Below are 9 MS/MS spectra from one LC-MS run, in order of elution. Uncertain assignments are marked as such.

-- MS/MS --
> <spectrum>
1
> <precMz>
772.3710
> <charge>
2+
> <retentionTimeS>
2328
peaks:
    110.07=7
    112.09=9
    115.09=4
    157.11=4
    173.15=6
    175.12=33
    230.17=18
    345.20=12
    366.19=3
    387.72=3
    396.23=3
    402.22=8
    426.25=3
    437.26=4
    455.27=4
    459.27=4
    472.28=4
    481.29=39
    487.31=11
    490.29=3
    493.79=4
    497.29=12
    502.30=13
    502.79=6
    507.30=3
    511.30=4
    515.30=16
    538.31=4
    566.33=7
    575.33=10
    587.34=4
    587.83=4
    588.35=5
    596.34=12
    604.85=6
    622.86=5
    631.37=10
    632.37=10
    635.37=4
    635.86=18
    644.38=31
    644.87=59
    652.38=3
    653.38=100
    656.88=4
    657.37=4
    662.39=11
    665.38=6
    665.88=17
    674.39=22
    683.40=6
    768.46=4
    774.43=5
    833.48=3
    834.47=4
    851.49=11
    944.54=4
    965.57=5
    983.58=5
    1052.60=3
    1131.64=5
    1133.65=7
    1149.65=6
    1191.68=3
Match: (tmt)-DGLPRT(ph)PS(ph)RR
Match confidence: 0.99
Other candidates: none found
Ion assignments:
mz,ion
112.09,Imm-R-NH3
157.11,y1-H2O
175.12,y1
230.17,cleaved tag
345.20,b1
402.22,b2
426.25,b6-H3PO4++
487.31,a3
497.29,b3-H2O
515.30,b3
768.46,b5
851.49,b6-H3PO4

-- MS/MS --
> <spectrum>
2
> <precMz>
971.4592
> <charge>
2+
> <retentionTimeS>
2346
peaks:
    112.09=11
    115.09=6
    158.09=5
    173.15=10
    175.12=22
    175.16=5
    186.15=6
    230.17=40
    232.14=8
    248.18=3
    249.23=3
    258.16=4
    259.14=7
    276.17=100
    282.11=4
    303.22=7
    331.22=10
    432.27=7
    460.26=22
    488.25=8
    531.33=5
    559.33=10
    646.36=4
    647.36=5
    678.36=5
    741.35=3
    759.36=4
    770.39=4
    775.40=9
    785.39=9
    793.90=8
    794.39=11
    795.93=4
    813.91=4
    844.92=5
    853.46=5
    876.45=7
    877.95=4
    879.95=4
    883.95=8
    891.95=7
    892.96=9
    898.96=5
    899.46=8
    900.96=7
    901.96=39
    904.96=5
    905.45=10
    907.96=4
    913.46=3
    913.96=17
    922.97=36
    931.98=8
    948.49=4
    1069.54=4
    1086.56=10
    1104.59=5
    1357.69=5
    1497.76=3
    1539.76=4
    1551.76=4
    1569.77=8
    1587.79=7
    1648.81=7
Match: (tmt)-TEVSETARPSS(ph)PDTR
Match confidence: 0.70
Other candidates: (tmt)-TEVSETARPS(ph)SPDTR [0.25]
Same sequence; the site is what is uncertain.
Ion assignments (top candidate):
mz,ion
112.09,Imm-R-NH3
158.09,y1-NH3
175.12,y1
230.17,cleaved tag
258.16,y2-H2O
259.14,y2-NH3
276.17,y2
303.22,a1
331.22,b1
432.27,a2
460.26,b2
488.25,y4
531.33,a3
559.33,b3
646.36,b4
741.35,y7-H3PO4
775.40,b5
876.45,b6
1069.54,y10-H3PO4
1086.56,b8-NH3

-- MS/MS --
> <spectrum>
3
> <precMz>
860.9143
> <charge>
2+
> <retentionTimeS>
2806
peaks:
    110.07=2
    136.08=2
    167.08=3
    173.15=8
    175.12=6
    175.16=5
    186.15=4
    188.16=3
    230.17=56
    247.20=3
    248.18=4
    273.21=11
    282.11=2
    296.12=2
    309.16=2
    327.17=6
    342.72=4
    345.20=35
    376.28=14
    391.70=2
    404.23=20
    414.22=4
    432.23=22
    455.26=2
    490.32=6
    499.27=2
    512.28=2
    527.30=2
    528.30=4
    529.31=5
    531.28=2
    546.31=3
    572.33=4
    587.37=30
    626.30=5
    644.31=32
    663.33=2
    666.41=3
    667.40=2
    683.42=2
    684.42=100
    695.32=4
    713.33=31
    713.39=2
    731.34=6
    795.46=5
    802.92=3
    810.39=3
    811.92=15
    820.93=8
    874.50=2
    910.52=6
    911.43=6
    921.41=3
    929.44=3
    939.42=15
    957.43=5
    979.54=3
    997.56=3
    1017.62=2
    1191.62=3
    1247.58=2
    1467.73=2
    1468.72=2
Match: (tmt)-DSPDS(ph)PEPPNK(tmt)
Match confidence: 0.99
Other candidates: none found
Ion assignments:
mz,ion
230.17,cleaved tag
309.16,int. PPN
345.20,b1
376.28,y1
404.23,a2
414.22,b2-H2O
432.23,b2
490.32,y2
587.37,y3
626.30,b4-H2O
644.31,b4
666.41,y4-H2O
667.40,y4-NH3
684.42,y4
713.33,b5-H3PO4
795.46,y5-H2O
810.39,b6-H3PO4
811.92,precursor-H3PO4++
910.52,y6
939.42,b7-H3PO4
979.54,y7-H3PO4
1191.62,y9-H3PO4
1247.58,b10-H3PO4

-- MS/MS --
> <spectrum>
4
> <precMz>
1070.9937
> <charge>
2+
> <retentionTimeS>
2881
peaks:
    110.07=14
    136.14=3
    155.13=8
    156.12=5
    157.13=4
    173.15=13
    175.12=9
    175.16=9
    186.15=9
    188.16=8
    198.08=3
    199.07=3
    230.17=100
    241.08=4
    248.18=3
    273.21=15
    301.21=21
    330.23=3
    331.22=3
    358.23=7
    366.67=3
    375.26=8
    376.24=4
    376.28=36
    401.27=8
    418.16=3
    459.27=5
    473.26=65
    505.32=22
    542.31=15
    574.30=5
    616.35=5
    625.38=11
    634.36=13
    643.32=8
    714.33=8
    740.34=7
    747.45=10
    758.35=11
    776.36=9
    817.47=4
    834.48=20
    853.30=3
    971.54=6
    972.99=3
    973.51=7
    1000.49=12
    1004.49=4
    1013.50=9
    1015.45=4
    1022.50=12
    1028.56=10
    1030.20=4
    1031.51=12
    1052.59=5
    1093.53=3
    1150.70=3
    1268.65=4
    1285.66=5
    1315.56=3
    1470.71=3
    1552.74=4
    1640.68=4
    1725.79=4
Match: (tmt)-AGDTS(ph)DQEGHSLEEK(tmt)
Match confidence: 0.95
Other candidates: none found
Ion assignments:
mz,ion
110.07,Imm-H
230.17,cleaved tag
273.21,a1
301.21,b1
330.23,a2
358.23,b2
376.28,y1
473.26,b3
505.32,y2
574.30,b4
616.35,y3-H2O
634.36,y3
747.45,y4
758.35,b6-H3PO4
834.48,y5
971.54,y6
1015.45,b8-H3PO4
1028.56,y7
1285.66,y9

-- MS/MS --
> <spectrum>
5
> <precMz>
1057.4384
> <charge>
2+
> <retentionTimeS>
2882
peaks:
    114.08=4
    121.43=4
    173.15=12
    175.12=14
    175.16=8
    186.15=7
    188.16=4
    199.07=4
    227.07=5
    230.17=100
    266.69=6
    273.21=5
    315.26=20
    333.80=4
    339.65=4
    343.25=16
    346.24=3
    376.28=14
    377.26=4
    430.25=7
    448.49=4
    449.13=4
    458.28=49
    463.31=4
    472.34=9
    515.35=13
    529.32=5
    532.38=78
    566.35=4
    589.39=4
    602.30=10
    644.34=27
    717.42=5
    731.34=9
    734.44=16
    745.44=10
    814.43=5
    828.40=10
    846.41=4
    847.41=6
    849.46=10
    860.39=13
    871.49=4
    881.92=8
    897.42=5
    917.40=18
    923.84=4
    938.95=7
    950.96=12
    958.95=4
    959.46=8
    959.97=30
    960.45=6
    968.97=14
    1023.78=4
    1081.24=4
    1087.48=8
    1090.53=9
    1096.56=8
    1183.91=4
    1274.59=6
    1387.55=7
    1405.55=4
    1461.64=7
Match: (tmt)-LDADS(ph)DS(ph)GDDSDK(tmt)R
Match confidence: 0.99
Other candidates: none found
Ion assignments:
mz,ion
175.12,y1
230.17,cleaved tag
315.26,a1
343.25,b1
458.28,b2
515.35,y2-NH3
529.32,b3
532.38,y2
644.34,b4
734.44,y4
828.40,b6-H3PO4
849.46,y5
1090.53,y8-H3PO4

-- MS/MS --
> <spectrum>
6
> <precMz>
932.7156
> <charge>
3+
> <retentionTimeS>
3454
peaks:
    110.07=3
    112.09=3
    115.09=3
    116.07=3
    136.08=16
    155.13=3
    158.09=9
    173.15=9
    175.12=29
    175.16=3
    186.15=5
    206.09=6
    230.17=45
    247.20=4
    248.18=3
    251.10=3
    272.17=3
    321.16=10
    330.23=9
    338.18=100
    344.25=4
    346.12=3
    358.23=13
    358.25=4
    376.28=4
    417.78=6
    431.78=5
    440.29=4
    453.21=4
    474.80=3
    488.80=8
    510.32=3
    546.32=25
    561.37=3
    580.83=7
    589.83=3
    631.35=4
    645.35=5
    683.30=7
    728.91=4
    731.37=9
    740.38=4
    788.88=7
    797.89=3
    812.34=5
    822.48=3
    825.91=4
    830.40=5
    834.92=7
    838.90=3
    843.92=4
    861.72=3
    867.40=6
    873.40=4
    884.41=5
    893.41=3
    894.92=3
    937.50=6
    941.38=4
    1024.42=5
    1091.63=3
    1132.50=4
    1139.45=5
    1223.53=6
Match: (tmt)-QK(tmt)FNDS(ph)EGDDT(ph)EETEDYR
Match confidence: 0.99
Other candidates: none found
Ion assignments:
mz,ion
112.09,Imm-R-NH3
136.08,Imm-Y
158.09,y1-NH3
175.12,y1
230.17,cleaved tag
321.16,y2-NH3
330.23,a1
338.18,y2
346.12,int. TED
358.23,b1
358.25,b2++
431.78,b3++
453.21,y3
488.80,b4++
546.32,b5++
580.83,b6-H3PO4++
645.35,b7-H3PO4++
683.30,y5
731.37,b9-H3PO4++
788.88,b10-H3PO4++
812.34,y6
941.38,y7
1024.42,y8-H3PO4
1091.63,b5
1139.45,y9-H3PO4

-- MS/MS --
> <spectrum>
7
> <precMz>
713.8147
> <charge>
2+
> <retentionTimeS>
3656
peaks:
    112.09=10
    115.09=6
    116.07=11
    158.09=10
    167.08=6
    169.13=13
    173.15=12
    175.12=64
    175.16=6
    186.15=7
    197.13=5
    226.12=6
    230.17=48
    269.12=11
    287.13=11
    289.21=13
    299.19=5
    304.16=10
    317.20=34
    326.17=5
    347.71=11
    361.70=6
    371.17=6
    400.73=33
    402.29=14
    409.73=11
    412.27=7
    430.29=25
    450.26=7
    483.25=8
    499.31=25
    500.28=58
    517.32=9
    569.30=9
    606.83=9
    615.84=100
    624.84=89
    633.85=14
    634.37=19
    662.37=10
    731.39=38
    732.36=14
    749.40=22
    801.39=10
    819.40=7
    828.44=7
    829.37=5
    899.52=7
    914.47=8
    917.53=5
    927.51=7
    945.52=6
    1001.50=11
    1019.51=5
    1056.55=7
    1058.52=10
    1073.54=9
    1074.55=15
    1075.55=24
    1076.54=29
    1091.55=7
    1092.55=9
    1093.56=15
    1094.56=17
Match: (tmt)-SLS(ph)YS(ph)PVER
Match confidence: 0.95
Other candidates: none found
Ion assignments:
mz,ion
112.09,Imm-R-NH3
158.09,y1-NH3
175.12,y1
230.17,cleaved tag
287.13,y2-NH3
289.21,a1
304.16,y2
317.20,b1
326.17,int. PVE
402.29,a2
412.27,b2-H2O
430.29,b2
483.25,y4-NH3
499.31,b3-H3PO4
500.28,y4
569.30,y5-H3PO4
662.37,b4-H3PO4
732.36,y6-H3PO4
829.37,b5-H3PO4

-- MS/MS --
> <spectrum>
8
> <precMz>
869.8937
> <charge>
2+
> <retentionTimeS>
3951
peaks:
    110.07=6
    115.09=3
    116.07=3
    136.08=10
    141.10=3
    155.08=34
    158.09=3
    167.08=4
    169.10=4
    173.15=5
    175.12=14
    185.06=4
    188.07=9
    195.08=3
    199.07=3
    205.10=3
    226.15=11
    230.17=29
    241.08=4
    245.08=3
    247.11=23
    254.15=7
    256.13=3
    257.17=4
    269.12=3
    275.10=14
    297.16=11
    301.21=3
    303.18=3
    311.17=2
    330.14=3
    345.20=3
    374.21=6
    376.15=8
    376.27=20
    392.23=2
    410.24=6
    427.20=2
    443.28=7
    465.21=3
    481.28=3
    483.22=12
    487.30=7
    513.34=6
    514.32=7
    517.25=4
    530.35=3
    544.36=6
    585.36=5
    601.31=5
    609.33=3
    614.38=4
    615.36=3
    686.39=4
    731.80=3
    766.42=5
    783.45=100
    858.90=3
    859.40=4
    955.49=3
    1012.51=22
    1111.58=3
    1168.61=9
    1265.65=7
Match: (ac)-SYT(ph)PGVGGDPAQLAQR
Match confidence: 0.65
Other candidates: (ac)-S(ph)YTPGVGGDPAQLAQR [0.35]
Same sequence; the site is what is uncertain.
Ion assignments (top candidate):
mz,ion
136.08,Imm-Y
141.10,int. PA-CO
155.08,int. PG
158.09,y1-NH3
169.10,int. PA
175.12,y1
254.15,int. PGV
275.10,b2-H2O
297.16,int. PAQ
303.18,y2
311.17,int. PGVG
374.21,y3
376.15,b3-H3PO4
410.24,int. PAQL
481.28,int. PAQLA
483.22,int. PGVGGD
487.30,y4
609.33,int. PAQLAQ
615.36,y5
686.39,y6
766.42,y7-NH3
783.45,y7
955.49,y9
1012.51,y10
1111.58,y11
1168.61,y12
1265.65,y13

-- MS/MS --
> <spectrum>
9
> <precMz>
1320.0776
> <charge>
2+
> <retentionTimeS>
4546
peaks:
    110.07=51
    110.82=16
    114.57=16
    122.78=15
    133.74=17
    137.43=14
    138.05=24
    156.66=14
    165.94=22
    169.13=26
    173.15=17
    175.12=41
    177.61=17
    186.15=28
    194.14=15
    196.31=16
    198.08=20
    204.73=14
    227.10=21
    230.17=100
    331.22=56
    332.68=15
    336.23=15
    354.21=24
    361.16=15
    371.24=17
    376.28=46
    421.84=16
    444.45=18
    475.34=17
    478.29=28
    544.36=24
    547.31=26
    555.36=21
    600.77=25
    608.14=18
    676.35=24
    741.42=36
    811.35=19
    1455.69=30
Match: (tmt)-TFS(ph)EC(cam)SYPETEEEGEALPVR
Match confidence: 0.80
Other candidates: (tmt)-TFSEC(cam)S(ph)YPETEEEGEALPVR [0.05]
Same sequence; the site is what is uncertain.
Ion assignments (top candidate):
mz,ion
175.12,y1
230.17,cleaved tag
331.22,b1
354.21,y3-NH3
371.24,y3
478.29,b2
547.31,b3-H3PO4
555.36,y5
676.35,b4-H3PO4
741.42,y7
1455.69,y13

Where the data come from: Source organism: Homo sapiens. Recorded for this sample: strain: KKU-055; material: biliary tract cancer cells; extract: IMAC phosphopeptide enrichment. For digestion, trypsin was used. Run on Q Exactive.